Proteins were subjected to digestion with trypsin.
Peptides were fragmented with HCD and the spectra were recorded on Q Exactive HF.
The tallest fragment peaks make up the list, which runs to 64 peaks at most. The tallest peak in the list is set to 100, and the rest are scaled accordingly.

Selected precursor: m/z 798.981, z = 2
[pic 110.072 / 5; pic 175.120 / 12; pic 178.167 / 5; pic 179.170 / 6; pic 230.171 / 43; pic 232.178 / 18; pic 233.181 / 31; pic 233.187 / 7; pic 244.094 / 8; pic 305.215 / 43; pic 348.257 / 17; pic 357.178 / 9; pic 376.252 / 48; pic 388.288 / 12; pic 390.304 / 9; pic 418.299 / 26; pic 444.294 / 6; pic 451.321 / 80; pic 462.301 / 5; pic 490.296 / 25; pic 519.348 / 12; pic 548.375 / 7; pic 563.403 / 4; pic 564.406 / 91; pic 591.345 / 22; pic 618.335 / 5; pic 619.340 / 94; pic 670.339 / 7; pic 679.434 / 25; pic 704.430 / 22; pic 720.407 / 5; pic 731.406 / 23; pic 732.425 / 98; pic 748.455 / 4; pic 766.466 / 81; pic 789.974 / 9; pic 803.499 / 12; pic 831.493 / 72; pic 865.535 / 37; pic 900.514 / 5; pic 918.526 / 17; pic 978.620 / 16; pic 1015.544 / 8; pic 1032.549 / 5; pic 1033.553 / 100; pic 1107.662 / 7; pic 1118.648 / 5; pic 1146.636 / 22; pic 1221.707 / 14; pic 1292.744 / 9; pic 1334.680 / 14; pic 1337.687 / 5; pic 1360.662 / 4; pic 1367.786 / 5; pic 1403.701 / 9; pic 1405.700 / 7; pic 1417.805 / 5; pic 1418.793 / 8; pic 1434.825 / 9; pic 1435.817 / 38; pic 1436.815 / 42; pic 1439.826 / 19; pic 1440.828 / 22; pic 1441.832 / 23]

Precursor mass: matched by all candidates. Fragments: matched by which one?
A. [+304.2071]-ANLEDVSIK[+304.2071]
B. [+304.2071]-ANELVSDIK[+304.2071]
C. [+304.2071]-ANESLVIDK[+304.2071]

Candidate B, [+304.2071]-ANELVSDIK[+304.2071]. Series b and y, matched ions: 10 for A, 16 for B and 10 for C.

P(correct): 99%
Assigned peaks:
internal NE	244.094
intact tag	305.215
a1	348.257
internal NEL	357.178
b1	376.252
y1	451.321
a2	462.301
b2	490.296
y2	564.406
a3	591.345
b3	619.340
y3	679.434
a4	704.430
b4	732.425
y4-H2O	748.455
y4	766.466
precursor-H2O 2+	789.974
a5	803.499
b5	831.493
y5	865.535
b6-H2O	900.514
b6	918.526
y6	978.620
b7-H2O	1015.544
b7	1033.553
y7	1107.662
a8	1118.648
b8	1146.636
y8	1221.707